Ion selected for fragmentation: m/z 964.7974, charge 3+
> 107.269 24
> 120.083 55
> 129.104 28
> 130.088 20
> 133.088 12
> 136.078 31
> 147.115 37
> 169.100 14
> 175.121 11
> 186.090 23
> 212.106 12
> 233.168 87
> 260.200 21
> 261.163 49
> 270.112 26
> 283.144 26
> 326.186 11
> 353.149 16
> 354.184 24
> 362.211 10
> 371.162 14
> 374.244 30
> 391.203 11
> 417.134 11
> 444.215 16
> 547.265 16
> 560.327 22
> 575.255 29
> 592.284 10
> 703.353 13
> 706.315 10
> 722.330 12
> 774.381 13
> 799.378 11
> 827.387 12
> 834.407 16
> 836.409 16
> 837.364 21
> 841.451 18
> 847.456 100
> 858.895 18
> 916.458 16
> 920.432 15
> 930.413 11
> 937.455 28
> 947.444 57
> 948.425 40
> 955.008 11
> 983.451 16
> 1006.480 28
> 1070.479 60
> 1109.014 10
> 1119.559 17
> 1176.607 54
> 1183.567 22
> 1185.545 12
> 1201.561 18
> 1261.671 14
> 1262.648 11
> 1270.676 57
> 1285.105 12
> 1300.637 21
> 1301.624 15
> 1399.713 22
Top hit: LFTDSLANKGEPGDTYLSM[Oxidation]M[Oxidation]EWNIK [good]
Modifications: oxidation on M19 and oxidation on M20
Calculated monoisotopic mass: 2891.3357 Da
Mass error: +12.0 ppm
Intensity explained: 44%
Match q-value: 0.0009
Protein match: Metal ABC transporter substrate-binding protein (BTBSAS_40079, A0A1D2LM45)
Species: Brochothrix thermosphacta
Observed mass: 2891.370 Da
Peak labels: 147.115 is y1, 260.200 is y2, 374.244 is y3, 560.327 is y4, 836.409 is y6, 983.451 is y7, 1070.479 is y8, 1183.567 is y9, 592.284 is y9²⁺, 858.895 is y14²⁺, 261.163 is b2, 362.211 is b3, 1176.607 is b11, 129.104 is y1-H2O, 130.088 is y1-NH3, 1006.480 is y8-CH4SO, 1119.559 is y9-CH4SO, 233.168 is a2, 270.112 is internal PGD, 371.162 is internal PGDT, 120.083 is immonium F, 136.078 is immonium Y

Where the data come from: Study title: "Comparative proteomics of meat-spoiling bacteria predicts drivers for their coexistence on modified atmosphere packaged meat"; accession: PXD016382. Sample conditions: material: bacterial cells; medium: meat simulation medium; time: exponential growth phase. The sample was digested using trypsin. The peptide ions were fragmented by HCD; the mass spectrometer was Q Exactive HF-X.